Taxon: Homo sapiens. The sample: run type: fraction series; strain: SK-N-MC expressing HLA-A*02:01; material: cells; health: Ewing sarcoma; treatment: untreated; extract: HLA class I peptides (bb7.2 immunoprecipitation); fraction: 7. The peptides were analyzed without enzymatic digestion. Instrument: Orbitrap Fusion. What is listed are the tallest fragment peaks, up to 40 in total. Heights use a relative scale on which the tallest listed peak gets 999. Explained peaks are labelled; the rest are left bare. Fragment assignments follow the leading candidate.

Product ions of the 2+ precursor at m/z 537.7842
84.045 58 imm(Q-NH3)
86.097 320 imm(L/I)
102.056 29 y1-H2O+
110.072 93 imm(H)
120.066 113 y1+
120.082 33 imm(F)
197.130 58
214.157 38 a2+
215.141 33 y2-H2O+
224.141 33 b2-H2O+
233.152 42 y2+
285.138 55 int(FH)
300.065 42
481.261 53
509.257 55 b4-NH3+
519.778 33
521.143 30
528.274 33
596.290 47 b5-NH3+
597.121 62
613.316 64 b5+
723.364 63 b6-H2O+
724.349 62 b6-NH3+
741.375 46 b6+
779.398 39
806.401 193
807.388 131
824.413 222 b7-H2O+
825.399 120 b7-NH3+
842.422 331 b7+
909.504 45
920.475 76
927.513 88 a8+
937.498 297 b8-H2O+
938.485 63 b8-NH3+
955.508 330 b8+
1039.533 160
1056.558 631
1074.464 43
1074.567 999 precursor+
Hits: {"QLFHSQTLT": 0.99}
Formula: C48H75N13O15 | Mass error: +3.1 ppm | Share of listed intensity explained: 69% | Backbone bonds with an ion: 4 of 8 | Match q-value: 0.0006 | Protein match: TATA-box-binding protein (TBP, P20226) | Taxon: Homo sapiens | Measured neutral mass: 1073.554 Da